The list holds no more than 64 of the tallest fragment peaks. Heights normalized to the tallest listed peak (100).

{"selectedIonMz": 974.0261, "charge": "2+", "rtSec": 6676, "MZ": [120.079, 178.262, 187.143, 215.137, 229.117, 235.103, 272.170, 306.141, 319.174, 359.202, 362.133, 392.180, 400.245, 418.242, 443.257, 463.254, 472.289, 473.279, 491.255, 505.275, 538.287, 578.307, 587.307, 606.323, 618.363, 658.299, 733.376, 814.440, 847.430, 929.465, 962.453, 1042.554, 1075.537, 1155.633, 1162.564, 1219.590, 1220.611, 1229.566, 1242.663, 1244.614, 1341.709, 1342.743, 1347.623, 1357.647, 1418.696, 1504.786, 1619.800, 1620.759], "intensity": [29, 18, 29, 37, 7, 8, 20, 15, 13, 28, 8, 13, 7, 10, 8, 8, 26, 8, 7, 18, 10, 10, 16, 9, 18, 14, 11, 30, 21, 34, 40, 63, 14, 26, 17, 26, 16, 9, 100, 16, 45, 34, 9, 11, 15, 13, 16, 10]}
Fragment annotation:
y2 +PR: 272.170
y3 +S: 359.202
y4 +L: 472.289
y5 +D: 587.307
y7 +NL: 814.440
y8 +D: 929.465
y9 +L: 1042.554
y10 +I: 1155.633
y11 +S: 1242.663
y13 +YV: 1504.786
y14 +D: 1619.800
b2 +TL: 215.137
b4 +LD: 443.257
b5 +Y: 606.323
b12-H2O: 1342.743
a2: 187.143
int LD: 229.117
int LDY: 392.180
int YVSI: 463.254
Peptide call: TLLDYVSILDNLDLSPR
Assignment confidence: almost certain, 99%
PTMs: none
Monoisotopic mass: 1946.0361 Da
Intensity explained: 53%
Bonds covered: 13 of 16
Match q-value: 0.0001
Likely co-fragmented peptide: YAFSALFANDNLFAQGNIDNDLSVSGR, 3+, precursor 973.80. Ions: y3 319.174, y4 418.242, y7 733.376, y9 962.453, y10 1075.537

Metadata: Digest: trypsin. Fragmentation = HCD.